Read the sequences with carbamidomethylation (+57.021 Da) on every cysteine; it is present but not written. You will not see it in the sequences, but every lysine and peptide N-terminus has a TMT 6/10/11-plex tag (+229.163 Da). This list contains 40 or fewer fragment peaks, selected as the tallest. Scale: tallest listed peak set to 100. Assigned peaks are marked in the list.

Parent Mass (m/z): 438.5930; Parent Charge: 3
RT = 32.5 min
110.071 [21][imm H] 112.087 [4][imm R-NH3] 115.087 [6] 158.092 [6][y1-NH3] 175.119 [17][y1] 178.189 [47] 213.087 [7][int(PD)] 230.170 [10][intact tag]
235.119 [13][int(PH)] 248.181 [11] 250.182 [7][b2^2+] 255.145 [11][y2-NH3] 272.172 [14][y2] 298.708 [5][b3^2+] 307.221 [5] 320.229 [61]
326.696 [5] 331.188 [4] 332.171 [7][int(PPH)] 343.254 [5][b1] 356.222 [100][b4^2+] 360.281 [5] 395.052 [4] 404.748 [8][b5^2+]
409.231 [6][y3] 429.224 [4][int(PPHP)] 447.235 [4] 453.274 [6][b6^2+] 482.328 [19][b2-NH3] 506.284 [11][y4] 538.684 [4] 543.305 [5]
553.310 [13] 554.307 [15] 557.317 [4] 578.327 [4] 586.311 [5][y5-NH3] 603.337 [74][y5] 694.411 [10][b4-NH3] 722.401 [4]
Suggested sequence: IRPDPPHPR - 0.99
PTMs: only the fixed ones | Chemical formula: C56[13C]4H97N18[15N]O14 | Calculated monoisotopic mass: 1312.7567 Da | Bond coverage: 8 of 8 | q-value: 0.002 | Protein match: Cell adhesion molecule 3 (CADM3, Q8N126) | Position in protein: 237-245 | Precursor neutral mass: 1312.757 Da | Stretches of unproven order: none

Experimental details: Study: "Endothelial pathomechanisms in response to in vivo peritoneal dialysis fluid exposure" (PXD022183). The sample was prepared from Homo sapiens. The study examines how exposure to conventional glucose-based peritoneal dialysis fluid changes the proteome of peritoneal vascular endothelium. Omental arterioles were micro-dissected from biopsies of children on peritoneal dialysis and of age-matched controls with normal renal function, then compared by TMT multiplexed proteomics; a parallel in vitro endothelial cell model tested dialysis fluid with and without alanyl-glutamine. enzyme=trypsin. Instrument = Q Exactive; fragmentation = HCD.